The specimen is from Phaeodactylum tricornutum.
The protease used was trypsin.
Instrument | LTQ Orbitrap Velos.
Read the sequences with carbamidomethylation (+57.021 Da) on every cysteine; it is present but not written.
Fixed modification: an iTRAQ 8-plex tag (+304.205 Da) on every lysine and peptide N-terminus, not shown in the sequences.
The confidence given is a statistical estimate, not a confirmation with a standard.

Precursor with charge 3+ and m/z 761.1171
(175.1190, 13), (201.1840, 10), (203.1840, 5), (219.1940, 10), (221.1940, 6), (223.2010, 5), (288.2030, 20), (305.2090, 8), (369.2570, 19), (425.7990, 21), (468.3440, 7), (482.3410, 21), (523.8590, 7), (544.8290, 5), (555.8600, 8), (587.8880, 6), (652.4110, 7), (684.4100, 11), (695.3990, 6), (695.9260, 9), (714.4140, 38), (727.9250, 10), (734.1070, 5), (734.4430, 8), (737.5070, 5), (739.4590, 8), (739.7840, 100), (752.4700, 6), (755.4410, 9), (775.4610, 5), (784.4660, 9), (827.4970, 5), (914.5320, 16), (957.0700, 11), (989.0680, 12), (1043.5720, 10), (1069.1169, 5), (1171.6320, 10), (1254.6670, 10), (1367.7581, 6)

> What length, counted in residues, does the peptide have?
Peptide length = 14 residues.

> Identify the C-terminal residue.
Arginine, R.

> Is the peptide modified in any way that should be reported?
Yes. Modification list: oxidation on M4.

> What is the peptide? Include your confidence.
KLLM(+15.99)QESLPSLELR
Chance of being right: 99%

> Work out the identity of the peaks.
175.1190 → y1
288.2030 → y2
714.4140 → y6
827.4970 → y7
914.5320 → y8
1043.5720 → y9
1171.6320 → y10
737.5070 → b1
369.2570 → b1++
425.7990 → b2++
482.3410 → b3++
555.8600 → b4++
684.4100 → b6++
727.9250 → b7++
784.4660 → b8++
1254.6670 → y11-CH4SO
775.4610 → b8-H2O++
989.0680 → b12-NH3++
739.7840 → parent-CH4SO+++
755.4410 → parent-NH3+++
305.2090 → tag ion